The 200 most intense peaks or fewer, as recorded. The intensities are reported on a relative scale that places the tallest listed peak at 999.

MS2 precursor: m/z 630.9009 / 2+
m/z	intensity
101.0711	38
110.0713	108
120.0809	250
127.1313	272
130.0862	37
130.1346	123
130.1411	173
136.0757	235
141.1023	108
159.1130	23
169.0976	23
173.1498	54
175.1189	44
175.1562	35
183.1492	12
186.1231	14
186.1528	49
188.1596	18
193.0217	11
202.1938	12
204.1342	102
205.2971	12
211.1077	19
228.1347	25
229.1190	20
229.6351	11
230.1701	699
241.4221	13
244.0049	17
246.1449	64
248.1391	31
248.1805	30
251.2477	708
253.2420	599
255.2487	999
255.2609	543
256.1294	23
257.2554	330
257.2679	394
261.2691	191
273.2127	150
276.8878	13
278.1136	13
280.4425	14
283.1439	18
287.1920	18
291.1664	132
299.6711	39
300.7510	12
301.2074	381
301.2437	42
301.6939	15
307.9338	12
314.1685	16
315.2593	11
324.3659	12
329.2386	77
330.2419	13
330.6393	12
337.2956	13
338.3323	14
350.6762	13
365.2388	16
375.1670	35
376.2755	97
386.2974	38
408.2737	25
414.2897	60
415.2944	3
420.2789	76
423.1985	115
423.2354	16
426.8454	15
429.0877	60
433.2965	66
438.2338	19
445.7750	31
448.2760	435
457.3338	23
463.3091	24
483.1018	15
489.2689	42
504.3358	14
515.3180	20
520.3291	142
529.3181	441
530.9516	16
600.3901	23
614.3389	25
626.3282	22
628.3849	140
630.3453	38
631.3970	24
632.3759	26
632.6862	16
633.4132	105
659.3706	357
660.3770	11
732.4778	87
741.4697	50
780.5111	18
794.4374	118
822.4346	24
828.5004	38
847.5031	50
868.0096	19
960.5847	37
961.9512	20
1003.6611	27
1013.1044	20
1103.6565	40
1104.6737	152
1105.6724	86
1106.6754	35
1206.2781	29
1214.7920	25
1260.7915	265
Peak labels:
127.1313	reporter
130.1346	reporter
130.1411	reporter
230.1701	tag ion
273.2127	a1
301.2074	b1
376.2755	y1
386.2974	a2
414.2897	b2
415.2944	b2 isotope
433.2965	y2
520.3291	y3
529.3181	b3
600.3901	a4
628.3849	b4
633.4132	y4
732.4778	y5
741.4697	b5
828.5004	b6
847.5031	y6
960.5847	y7
1260.7915	parent
Peptide call: (tmt)-AIDVLSGK(tmt)
ID confidence: near certain, 99%
Chemical formula: C51[13C]8H103N11[15N]2O16; Calculated mass: 1259.7855 Da; Mass error: +1.4 ppm; Bonds covered: 7 of 7; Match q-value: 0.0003; Measured neutral mass: 1259.787 Da

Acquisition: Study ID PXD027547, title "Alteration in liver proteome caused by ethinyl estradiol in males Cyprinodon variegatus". The material is from Cyprinodon variegatus. Recorded for this sample: run type: fraction series; material: liver; sex: male; TMT mix: 5 ethinyl estradiol 100 ng/L pools and 5 solvent control (DMSO) pools; time: 7 days exposure. The proteins had been digested by trypsin. Tandem mass spectra were obtained on LTQ Orbitrap Elite.